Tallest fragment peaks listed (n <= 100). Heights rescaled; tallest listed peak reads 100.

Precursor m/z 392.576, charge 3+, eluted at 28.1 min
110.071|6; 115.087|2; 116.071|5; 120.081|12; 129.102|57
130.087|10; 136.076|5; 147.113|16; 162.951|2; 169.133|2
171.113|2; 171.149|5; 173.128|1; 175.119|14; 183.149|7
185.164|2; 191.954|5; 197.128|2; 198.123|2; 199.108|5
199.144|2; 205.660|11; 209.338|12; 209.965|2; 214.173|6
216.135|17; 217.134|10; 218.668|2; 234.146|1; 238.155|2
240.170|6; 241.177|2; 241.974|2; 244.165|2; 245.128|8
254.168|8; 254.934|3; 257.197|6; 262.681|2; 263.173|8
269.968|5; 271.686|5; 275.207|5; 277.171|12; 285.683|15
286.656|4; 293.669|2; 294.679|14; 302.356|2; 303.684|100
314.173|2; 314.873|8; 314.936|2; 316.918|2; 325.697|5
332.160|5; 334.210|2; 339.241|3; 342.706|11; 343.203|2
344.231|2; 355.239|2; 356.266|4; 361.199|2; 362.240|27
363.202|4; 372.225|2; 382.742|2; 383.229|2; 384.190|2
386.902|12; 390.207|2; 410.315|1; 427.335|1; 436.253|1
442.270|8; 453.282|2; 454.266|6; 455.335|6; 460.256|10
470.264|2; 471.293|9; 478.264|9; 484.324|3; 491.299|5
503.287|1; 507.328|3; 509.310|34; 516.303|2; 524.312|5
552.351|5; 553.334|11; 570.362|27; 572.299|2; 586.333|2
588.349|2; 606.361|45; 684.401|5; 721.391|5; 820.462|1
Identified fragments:
- y1, 147.113
- y2, 275.207
- y3, 362.240
- y4, 509.310
- y5, 606.361
- y5++, 303.684
- y6, 721.391
- y6++, 361.199
- y7, 820.462
- y9++, 524.312
- b2, 257.197
- b2++, 129.102
- b3, 356.266
- b4, 455.335
- b5, 570.362
- b5++, 285.683
- b6++, 334.210
- y1-NH3, 130.087
- y3-H2O, 344.231
- y4-H2O, 491.299
- y5-H2O, 588.349
- y5-H2O++, 294.679
- b2-NH3, 240.170
- b3-NH3, 339.241
- b5-H2O, 552.351
- b5-NH3, 553.334
- b5-NH3++, 277.171
- b6-NH3++, 325.697
- precursor-NH3+++, 386.902
- int(VV-CO), 171.149
- int(SK-H2O), 198.123
- int(VV), 199.144
- int(SK), 216.135
- int(PF-CO), 217.134
- int(PF), 245.128
- int(VVD), 314.173
- int(PFS), 332.160
- int(FSK), 363.202
- int(KVVD), 442.270
- int(PFSK), 460.256
- imm. F, 120.081
Possible identities: {"KKVVDPFSKK": "99%"}
Calculated monoisotopic mass: 1174.7074 Da
Cleavages seen: 9 of 9
From protein: Small ribosomal subunit protein eS1 (RPS3A, P61247)
Protein positions: 19-28
Taxon: Homo sapiens

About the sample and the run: This one is from Homo sapiens. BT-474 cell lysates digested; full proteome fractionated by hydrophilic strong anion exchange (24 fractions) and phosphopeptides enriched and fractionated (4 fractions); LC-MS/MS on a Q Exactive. Experimental condition: material: cultured breast cancer cells. Peptides were generated by digestion with trypsin. The fragmentation method was HCD.